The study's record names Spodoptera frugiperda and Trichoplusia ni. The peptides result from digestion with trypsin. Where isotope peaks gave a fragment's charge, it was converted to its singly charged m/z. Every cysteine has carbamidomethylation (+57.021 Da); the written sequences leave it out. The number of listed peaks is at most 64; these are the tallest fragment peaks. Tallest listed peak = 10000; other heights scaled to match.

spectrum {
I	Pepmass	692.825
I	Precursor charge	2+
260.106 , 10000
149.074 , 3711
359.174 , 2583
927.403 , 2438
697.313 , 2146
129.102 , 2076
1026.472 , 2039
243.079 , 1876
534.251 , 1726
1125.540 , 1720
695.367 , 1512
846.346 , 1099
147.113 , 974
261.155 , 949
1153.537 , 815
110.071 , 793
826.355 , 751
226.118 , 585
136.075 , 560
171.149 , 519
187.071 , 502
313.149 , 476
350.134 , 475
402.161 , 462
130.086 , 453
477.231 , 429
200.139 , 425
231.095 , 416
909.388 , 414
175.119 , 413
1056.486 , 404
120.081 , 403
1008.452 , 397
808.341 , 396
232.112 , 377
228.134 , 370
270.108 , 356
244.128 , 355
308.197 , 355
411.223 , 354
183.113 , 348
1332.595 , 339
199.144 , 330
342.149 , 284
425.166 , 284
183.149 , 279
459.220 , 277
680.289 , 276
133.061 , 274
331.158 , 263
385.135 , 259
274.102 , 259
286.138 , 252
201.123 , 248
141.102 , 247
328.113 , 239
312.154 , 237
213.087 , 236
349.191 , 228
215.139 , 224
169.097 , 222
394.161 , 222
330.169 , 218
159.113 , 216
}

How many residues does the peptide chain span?
Number of residues: 12.

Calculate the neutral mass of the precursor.
The calculation (m/z − 1.00728) × 2 returns 1383.635 Da.

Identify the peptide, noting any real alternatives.
MQVVTEYGESNK
Reliability: 0.99
Lower-ranked matches: none

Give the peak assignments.
y1 at 147.11; y2 at 261.16; y4 at 477.23; y5 at 534.25; y6 at 697.31; y7 at 826.36; y8 at 927.40; y9 at 1026.47; y10 at 1125.54; b2 at 260.11; b3 at 359.17; y1-H2O at 129.10; y1-NH3 at 130.09; y2-NH3 at 244.13; y3-NH3 at 331.16; y4-H2O at 459.22; y6-NH3 at 680.29; y7-H2O at 808.34; y8-H2O at 909.39; y9-H2O at 1008.45; b2-NH3 at 243.08; b3-NH3 at 342.15; a2 at 232.11; internal VV-CO at 171.15; internal VT-H2O at 183.11; internal GE at 187.07; internal VV at 199.14; internal QV-CO at 200.14; internal VT at 201.12; internal TE-H2O at 213.09; internal QV at 228.13; internal TE at 231.10; internal GES at 274.10; internal EYG at 350.13; internal TEY at 394.16; immonium Y at 136.08

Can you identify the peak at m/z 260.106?
m/z 260.106 corresponds to b2, i.e. the first 2 residues (MQ), charge 1+.

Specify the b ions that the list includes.
b2 and b3.

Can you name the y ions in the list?
y1, y2, y4, y5, y6, y7, y8, y9 and y10.

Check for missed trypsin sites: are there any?
There are none.